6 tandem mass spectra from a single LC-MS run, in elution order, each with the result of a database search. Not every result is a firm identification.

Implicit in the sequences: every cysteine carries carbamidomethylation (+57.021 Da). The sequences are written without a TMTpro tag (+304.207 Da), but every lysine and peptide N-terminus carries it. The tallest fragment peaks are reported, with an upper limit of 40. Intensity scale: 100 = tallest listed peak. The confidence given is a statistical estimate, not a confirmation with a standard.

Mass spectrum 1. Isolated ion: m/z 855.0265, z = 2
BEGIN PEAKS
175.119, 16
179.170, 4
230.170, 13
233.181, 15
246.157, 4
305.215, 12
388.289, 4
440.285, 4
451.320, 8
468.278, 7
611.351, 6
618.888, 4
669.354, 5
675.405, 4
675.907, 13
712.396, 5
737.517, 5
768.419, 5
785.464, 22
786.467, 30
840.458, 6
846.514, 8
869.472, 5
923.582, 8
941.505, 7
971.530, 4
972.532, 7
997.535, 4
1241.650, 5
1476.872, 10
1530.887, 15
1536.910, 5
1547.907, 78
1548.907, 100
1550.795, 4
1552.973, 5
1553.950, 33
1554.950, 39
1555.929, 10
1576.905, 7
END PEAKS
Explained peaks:
mz,ion
175.119,y1+
246.157,y2+
785.464,y7+
971.530,y9+
737.517,b1+
923.582,b3+
675.405,b7++
305.215,tag ion
675.907,b7++ isotope
786.467,y7+ isotope
972.532,y9+ isotope
Peptide candidates: {"KADNVVNIAR with an M+1 precursor": "likely"}
Precursor neutral mass: 1708.038 Da (M+1 peak)

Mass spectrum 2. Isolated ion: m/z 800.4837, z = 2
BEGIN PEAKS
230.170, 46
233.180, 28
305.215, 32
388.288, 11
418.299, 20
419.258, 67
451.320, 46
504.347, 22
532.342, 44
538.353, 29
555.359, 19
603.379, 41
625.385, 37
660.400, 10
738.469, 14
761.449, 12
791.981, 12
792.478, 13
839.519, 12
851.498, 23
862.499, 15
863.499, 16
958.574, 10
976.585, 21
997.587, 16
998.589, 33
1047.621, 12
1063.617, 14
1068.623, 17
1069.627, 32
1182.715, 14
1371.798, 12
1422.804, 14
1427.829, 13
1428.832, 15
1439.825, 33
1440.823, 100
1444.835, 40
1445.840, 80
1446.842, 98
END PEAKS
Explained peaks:
mz,ion
451.320,y1+
538.353,y2+
625.385,y3+
738.469,y4+
839.519,y5+
997.587,y7+
1068.623,y8+
419.258,b1+
532.342,b2+
603.379,b3+
660.400,b4+
761.449,b5+
862.499,b6+
504.347,a2+
305.215,tag ion
863.499,b6+ isotope
Peptide candidates: {"NIAGTTLSSK": "near certain"}
Formula: C57[13C]14H124N14[15N]4O22 | Explained intensity: 38% | Bonds covered: 9 of 9 | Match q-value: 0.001 | Precursor neutral mass: 1598.953 Da | Residues the ladder does not order: none

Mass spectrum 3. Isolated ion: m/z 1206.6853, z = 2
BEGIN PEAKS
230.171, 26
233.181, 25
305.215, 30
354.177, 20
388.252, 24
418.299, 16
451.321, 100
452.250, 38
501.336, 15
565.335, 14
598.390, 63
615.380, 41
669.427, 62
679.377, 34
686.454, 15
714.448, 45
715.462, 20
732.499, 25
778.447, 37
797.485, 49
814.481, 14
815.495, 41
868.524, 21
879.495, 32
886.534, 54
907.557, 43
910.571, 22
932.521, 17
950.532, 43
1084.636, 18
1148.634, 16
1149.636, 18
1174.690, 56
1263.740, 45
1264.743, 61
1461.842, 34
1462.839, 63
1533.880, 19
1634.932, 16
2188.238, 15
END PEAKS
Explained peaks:
mz,ion
451.321,y1+
598.390,y2+
669.427,y3+
797.485,y4+
910.571,y5+
1263.740,y8+
1461.842,y10+
452.250,b1+
565.335,b2+
679.377,b3+
778.447,b4+
879.495,b5+
950.532,b6+
1148.634,b8+
501.336,b2-CH4SO+
615.380,b3-CH4SO+
714.448,b4-CH4SO+
815.495,b5-CH4SO+
886.534,b6-CH4SO+
932.521,b6-H2O+
1084.636,b8-CH4SO+
354.177,int PQQ
305.215,tag ion
1149.636,b8+ isotope
1264.743,y8+ isotope
1462.839,y10+ isotope
Peptide candidates: {"M(+15.99)LNVTAPTPQQLQAFK with an M+1 precursor": "very likely"}
Formula: C96[13C]14H181N23[15N]4O30S | Explained intensity: 75% | Bonds covered: 12 of 15 | Precursor neutral mass: 2411.356 Da (M+1 peak) | Residues the ladder does not order: P7-T8, P9-Q11

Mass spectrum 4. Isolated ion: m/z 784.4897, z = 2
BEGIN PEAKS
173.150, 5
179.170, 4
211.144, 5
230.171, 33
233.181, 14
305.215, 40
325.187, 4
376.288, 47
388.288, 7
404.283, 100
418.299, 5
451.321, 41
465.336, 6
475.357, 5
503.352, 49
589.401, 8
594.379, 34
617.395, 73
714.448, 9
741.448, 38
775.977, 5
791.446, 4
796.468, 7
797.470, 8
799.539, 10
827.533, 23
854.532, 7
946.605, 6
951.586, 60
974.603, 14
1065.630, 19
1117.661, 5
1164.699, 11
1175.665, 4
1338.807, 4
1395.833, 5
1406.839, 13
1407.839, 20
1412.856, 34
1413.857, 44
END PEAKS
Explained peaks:
mz,ion
451.321,y1+
594.379,y2+
741.448,y3+
854.532,y4+
951.586,y5+
1065.630,y6+
1164.699,y7+
404.283,b1+
503.352,b2+
617.395,b3+
714.448,b4+
827.533,b5+
974.603,b6+
1117.661,b7+
376.288,a1+
475.357,a2+
589.401,a3+
799.539,a5+
946.605,a6+
775.977,p-NH3++
211.144,int PL
325.187,int NPL
305.215,tag ion
Peptide candidates: {"VVNPLFE(+14.02)K": "very likely"}
Formula: C62[13C]14H124N12[15N]4O18 | Explained intensity: 74% | Bonds covered: 7 of 7 | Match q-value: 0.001 | Precursor neutral mass: 1566.965 Da | Residues the ladder does not order: none

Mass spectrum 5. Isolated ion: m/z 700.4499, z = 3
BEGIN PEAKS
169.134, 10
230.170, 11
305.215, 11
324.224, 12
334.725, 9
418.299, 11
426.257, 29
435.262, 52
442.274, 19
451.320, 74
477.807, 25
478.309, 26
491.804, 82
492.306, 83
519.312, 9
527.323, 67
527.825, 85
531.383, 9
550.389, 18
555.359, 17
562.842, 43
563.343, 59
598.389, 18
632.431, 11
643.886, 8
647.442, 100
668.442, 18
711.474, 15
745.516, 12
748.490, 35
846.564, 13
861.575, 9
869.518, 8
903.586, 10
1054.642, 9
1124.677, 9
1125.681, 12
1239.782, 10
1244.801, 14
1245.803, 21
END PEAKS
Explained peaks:
mz,ion
451.320,y1+
550.389,y2+
647.442,y3+
324.224,y3++
748.490,y4+
861.575,y5+
442.274,b1+
555.359,b2+
668.442,b3+
334.725,b3++
869.518,b5+
435.262,b5++
491.804,b6++
527.323,b7++
1124.677,b8+
562.842,b8++
426.257,b5-H2O++
305.215,tag ion
492.306,b6++ isotope
527.825,b7++ isotope
563.343,b8++ isotope
1125.681,b8+ isotope
Peptide candidates: {"HLLSNLAAILTPVK with an M+1 precursor": "near certain"}
Formula: C85[13C]14H170N20[15N]4O24 | Explained intensity: 78% | Bonds covered: 12 of 13 | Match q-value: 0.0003 | Precursor neutral mass: 2098.328 Da (M+1 peak) | Residues the ladder does not order: S4-N5

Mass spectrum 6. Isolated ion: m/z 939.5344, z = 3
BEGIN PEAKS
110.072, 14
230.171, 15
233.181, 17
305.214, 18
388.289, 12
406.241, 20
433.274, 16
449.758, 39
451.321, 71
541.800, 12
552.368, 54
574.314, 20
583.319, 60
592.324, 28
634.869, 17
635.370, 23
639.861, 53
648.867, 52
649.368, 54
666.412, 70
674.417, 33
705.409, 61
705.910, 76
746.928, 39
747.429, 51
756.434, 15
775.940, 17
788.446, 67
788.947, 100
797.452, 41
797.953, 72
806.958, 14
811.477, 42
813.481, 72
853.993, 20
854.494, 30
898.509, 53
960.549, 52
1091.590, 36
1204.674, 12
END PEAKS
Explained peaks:
mz,ion
451.321,y1+
552.368,y2+
666.412,y3+
813.481,y4+
960.549,y5+
1091.590,y6+
1204.674,y7+
433.274,b1+
674.417,b4+
811.477,b5+
406.241,b5++
898.509,b6+
449.758,b6++
541.800,b8++
592.324,b9++
648.867,b10++
705.409,b11++
583.319,b9-H2O++
639.861,b10-H2O++
746.928,b12-H2O++
797.452,b13-H2O++
853.993,b14-H2O++
110.072,imm H
305.214,tag ion
649.368,b10++ isotope
705.910,b11++ isotope
747.429,b12-H2O++ isotope
797.953,b13-H2O++ isotope
854.494,b14-H2O++ isotope
Peptide candidates: {"QLGAHSPSTLLTTLMFFNTK with an M+1 precursor": "near certain"}
Formula: C116[13C]14H209N27[15N]4O35S | Explained intensity: 80% | Bonds covered: 15 of 19 | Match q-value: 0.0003 | Precursor neutral mass: 2815.581 Da (M+1 peak) | Residues the ladder does not order: L2-A4, P7-S8

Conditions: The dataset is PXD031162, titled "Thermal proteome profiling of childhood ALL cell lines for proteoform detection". Origin (species): Homo sapiens. Cells heated 3 min at 8 temperatures (41–63 °C), freeze-thaw lysis, soluble fraction digested with Lys-C/trypsin, TMTpro 16-plex labeled (two cell lines per set), HiRIEF fractionation (pI 3-10), nanoLC C18 on Q Exactive HF, DDA top5 HCD. Experimental condition: material: cells; health: childhood B cell precursor acute lymphoblastic leukemia; extract: soluble protein after heat treatment; fraction: 56. The digestion used trypsin. Spectra were acquired by HCD fragmentation; the instrument was Q Exactive HF.